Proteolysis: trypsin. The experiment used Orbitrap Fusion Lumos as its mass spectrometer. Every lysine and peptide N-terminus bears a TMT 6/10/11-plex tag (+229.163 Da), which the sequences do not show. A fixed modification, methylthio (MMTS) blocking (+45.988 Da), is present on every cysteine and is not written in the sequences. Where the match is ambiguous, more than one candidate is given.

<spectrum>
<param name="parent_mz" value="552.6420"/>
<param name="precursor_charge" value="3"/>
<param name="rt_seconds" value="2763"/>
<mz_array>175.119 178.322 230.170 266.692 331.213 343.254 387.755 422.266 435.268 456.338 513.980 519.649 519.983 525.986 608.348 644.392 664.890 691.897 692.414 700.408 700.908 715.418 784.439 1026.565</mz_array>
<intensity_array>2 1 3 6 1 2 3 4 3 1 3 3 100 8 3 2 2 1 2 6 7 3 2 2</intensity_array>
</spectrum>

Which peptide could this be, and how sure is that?
1) LLSGDS(+79.97)IEKR (firm, 99%)

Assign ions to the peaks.
- y1, 175.119
- y2++, 266.692
- y3++, 331.213
- y4++, 387.755
- b1, 343.254
- b2, 456.338
- b5, 715.418
- y3-NH3, 644.392
- y5-H3PO4++, 422.266
- y9-H3PO4++, 608.348
- b6-H3PO4, 784.439
- b8-H3PO4, 1026.565
- b9-H3PO4++, 692.414
- prec-H3PO4+++, 519.983
- cleaved tag, 230.170

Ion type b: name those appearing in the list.
b1, b2 and b5.

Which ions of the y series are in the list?
y1, y2, y3 and y4.

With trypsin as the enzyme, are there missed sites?
1: after K9.